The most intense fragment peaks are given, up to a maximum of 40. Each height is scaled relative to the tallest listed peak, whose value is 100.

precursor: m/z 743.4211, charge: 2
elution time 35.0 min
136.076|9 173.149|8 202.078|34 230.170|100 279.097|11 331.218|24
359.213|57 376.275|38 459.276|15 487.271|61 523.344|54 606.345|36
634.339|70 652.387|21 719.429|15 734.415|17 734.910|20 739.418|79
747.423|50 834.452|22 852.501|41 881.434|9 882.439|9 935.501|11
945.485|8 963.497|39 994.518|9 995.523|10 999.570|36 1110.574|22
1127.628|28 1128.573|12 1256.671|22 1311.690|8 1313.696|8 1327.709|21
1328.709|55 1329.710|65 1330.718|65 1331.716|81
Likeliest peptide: [+229.1629]-EQFISEFK[+229.1629]
Probability correct: 99%
Runners-up: nothing close
Molecular formula: C64[13C]8H110N12[15N]2O19 | Calculated mass: 1484.8281 Da | Mass error: -0.3 ppm | Explained intensity: 66% | From protein: Methyltransferase domain-containing protein (EU348_21900, A0A411DTG7) | Order not shown by the fragments: none
Fragment matches: intact tag = 230.170, a1 = 331.218, b1 = 359.213, y1 = 376.275, a2 = 459.276, b2 = 487.271, y2 = 523.344, a3 = 606.345, b3 = 634.339, y3 = 652.387, a4 = 719.429, p-H2O^2 = 734.415, p-NH3^2 = 734.910, y4 = 739.418, b4 = 747.423, b5 = 834.452, y5 = 852.501, a6 = 935.501, b6-H2O = 945.485, b6 = 963.497, y6 = 999.570, b7 = 1110.574, y7 = 1127.628

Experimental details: Taxonomy: Chryseobacterium sp. P567. The sample: strain: WX1; material: cells; time: 24 h; medium: doxycycline degradation medium. The enzyme used for digestion was trypsin. Precursors were fragmented using HCD; instrument: Orbitrap Exploris 480.